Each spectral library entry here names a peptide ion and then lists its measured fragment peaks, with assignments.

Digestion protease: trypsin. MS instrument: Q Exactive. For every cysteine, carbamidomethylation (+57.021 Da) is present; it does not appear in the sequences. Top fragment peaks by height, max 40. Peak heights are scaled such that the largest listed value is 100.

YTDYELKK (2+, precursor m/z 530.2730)
74.0597 10 imm(T)
84.0813 14 imm(K-NH3)
86.0972 14 imm(L/I)
119.0496 4
129.1025 36 y1-H2O
130.0865 9 y1-NH3
136.0759 93 imm(Y)
143.1185 8
147.1133 20 y1
171.1132 4
175.1194 8
192.1022 28
214.1187 27
237.1238 20 a2
242.1866 9
246.1815 21
251.1027 6
265.1186 6 b2
275.2081 11 y2
279.0975 7
285.1560 100
293.1135 7
317.2185 18
339.2035 9
356.2295 15
380.1457 6 b3
384.2245 12
388.2921 9 y3
408.1407 14 int. DYE
414.2353 5
431.2619 12
509.1881 9 int. TDYE
517.3344 5 y4
569.3907 4
631.3788 7
680.3993 17 y5
759.4381 8
795.4258 25 y6
896.4741 24 y7
985.4998 9
Estimated probability: 99%